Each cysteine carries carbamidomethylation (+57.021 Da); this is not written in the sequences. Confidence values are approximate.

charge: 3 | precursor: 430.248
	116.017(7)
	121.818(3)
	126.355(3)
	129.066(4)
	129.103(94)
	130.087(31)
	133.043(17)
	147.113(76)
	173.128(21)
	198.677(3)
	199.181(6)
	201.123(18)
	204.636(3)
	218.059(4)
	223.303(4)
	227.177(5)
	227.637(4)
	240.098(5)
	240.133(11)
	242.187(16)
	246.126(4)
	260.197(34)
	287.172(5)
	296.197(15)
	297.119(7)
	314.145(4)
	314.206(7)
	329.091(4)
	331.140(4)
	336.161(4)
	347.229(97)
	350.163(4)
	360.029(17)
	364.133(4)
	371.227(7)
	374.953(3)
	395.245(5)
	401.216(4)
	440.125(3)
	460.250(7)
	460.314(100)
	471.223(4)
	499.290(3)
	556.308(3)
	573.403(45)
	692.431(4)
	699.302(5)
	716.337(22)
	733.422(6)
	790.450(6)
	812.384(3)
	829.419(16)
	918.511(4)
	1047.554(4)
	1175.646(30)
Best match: LKEQGCLISIK
Confidence: confident
Could also be: none close
Mods: only the fixed ones; Chemical formula: C56H101N15O17S; Matched intensity: 84%; Cleavages seen: 10 of 10; Measured neutral mass: 1287.722 Da; Residues whose order the peaks leave open: none
Assigned peaks: 129.103 = y1-H2O+; 130.087 = y1-NH3+; 133.043 = C(cam) immonium; 147.113 = y1+; 173.128 = internal-IS-CO; 199.181 = internal-LI-CO; 201.123 = internal-IS; 218.059 = internal-GC; 227.177 = internal-LI; 242.187 = b2+; 260.197 = y2+; 296.197 = internal-LIS-H2O; 314.206 = internal-LIS; 347.229 = y3+; 350.163 = b6-NH3++; 371.227 = b3+; 460.314 = y4+; 499.290 = b4+; 556.308 = b5+; 573.403 = y5+; 699.302 = b6-NH3+; 716.337 = b6+; 733.422 = y6+; 790.450 = y7+; 829.419 = b7+; 918.511 = y8+; 1047.554 = y9+; 1175.646 = y10+

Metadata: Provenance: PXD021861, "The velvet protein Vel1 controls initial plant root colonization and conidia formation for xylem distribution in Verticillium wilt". Species sampled: Verticillium dahliae JR2. The sample was digested using trypsin. The experiment used Q Exactive HF as its mass spectrometer. Fragments with a clear isotope pattern were recalculated as singly charged ions.